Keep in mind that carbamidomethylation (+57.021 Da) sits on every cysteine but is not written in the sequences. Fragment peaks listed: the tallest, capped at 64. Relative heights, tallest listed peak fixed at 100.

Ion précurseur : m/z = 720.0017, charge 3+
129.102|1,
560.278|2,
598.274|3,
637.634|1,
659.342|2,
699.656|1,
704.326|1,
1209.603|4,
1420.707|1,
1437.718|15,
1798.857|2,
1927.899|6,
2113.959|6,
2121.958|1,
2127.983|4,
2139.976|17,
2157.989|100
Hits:
* TEELNKEVASNSELVQSSR and a calcium ion in place of two protons (+37.947 Da), position not fixed by the fragments | 0.35
Neutral mass: 2156.983 Da
Assignments:
ion	m/z
y16	1798.857
y17	1927.899
parent	2157.989

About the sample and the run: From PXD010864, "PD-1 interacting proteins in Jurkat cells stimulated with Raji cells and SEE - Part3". Origin (species): Homo sapiens. Sample details: strain: Jurkat T cells with Raji B cells; material: cell lysate; extract: Strep-Tactin affinity purification of PD-1 complexes. Proteins were proteolysed with trypsin. The peptides were measured on Orbitrap Fusion Lumos. Multiply charged fragments may be listed at their singly charged m/z, since the data were charge-deconvoluted.